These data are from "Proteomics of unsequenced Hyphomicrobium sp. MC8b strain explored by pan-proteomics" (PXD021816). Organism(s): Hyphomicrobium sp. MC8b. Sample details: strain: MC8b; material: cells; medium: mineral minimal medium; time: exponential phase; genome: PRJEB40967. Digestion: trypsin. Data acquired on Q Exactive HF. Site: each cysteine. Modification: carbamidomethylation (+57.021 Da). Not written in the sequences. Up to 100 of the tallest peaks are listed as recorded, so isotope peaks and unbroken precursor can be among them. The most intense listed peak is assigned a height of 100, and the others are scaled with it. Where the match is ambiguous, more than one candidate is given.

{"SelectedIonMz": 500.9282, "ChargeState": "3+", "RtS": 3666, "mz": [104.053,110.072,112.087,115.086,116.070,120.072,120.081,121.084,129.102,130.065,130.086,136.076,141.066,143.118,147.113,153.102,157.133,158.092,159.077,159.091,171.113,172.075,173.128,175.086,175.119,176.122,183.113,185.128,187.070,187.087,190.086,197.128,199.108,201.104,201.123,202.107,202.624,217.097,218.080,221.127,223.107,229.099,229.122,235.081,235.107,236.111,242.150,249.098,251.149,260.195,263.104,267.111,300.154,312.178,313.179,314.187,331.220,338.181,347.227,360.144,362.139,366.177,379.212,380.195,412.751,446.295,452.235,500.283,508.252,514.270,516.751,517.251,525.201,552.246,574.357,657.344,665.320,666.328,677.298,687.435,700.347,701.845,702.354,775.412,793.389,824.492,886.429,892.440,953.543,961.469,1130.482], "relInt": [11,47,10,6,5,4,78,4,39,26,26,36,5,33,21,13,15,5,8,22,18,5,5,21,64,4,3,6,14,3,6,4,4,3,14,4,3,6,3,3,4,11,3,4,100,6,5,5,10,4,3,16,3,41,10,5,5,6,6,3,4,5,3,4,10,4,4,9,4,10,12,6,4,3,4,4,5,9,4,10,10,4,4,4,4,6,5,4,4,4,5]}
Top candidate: DFGEVEHLQVSIK
Confidence: 99%
Chemical formula: C67H105N17O22 | Monoisotopic mass: 1499.7620 Da | Error: +0.5 ppm | Explained intensity: 37% | Cleavages seen: 9 of 12 | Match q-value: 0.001 | From protein: Inositol-1-monophosphatase (SAMN04488557_0842, A0A1I7MZC6) | Stretches of unproven order: D1-F2, G3-V5
Fragment ions:
ion	m/z
y1	147.113
y2	260.195
y3	347.227
y4	446.295
y5	574.357
y6	687.435
y7	824.492
y7++	412.751
y8	953.543
b2	263.104
y1-H2O	129.102
y1-NH3	130.086
a2	235.107
int. VEH	366.177
int. EHLQ	508.252
imm. H	110.072
imm. F	120.081
imm. F M+1	121.084
a2 M+1	236.111